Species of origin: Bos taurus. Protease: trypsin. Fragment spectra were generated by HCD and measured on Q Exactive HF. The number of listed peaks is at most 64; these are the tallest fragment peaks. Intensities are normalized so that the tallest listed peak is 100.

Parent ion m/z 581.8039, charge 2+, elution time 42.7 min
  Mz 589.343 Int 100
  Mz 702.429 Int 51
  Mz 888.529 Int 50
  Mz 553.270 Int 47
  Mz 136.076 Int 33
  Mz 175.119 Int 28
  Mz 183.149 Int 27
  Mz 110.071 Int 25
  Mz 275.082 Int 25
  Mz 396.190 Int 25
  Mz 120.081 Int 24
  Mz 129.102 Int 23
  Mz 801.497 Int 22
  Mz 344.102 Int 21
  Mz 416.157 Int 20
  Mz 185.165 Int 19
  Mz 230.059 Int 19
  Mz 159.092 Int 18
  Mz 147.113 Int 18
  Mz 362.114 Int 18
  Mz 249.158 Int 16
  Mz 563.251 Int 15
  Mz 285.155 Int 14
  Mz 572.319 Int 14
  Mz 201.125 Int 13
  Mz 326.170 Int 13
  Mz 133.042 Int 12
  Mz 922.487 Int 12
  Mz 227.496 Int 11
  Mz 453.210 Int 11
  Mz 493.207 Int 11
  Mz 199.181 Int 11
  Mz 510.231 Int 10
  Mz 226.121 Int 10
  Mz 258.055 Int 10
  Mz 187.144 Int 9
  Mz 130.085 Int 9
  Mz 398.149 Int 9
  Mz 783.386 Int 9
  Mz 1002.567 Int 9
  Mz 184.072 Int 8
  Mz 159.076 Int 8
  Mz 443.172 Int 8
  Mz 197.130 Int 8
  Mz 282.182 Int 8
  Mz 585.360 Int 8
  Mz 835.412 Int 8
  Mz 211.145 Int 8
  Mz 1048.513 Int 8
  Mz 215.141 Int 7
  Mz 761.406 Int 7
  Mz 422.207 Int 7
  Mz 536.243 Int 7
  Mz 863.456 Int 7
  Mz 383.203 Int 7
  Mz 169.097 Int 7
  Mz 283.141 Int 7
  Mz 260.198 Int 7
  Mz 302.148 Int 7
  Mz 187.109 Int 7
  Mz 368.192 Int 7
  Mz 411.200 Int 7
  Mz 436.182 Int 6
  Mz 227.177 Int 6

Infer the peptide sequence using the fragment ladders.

The precursor appears at m/z 581.8039 with charge 2+; its neutral mass is 1161.593 Da.

From a start of water plus a proton (19.018), the y ions read from the C-terminal end:
y1 175.119: +156.101 = R
y? 589.343: +414.224 = an unread stretch
y? 702.429: +113.086 = L/I
y? 801.497: +99.068 = V
y? 888.529: +87.032 = S
y? 1002.567: +114.038 = N
The gap from the last y ion to the whole peptide (MH+) is 160.03, which corresponds to C(+57.02)

Series: b; read from: N-terminus; start: a proton (1.007):
b2 275.082: +274.075 = tentatively C(+57.02) + N, order unknown
b3 362.114: +87.032 = S

Putting the steps together: C(cam)NSVL<gap 414.224>R. This is not a full sequence. I and L are not distinguished.

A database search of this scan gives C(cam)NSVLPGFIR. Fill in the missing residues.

Gap 414.224 -> PGFI (414.227)
Its calculated mass is 1161.596 Da, and the precursor gives 1161.593.

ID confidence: 99%
Identified fragments: Imm-F at 120.081, a1+ at 133.042, y1+ at 175.119, b2-NH3+ at 258.055, b2+ at 275.082, int PGF at 302.148, b3-H2O+ at 344.102, b3+ at 362.114, b4-H2O+ at 443.172, y5-NH3+ at 572.319, y5+ at 589.343, y6+ at 702.429, y7+ at 801.497, y8+ at 888.529, y9+ at 1002.567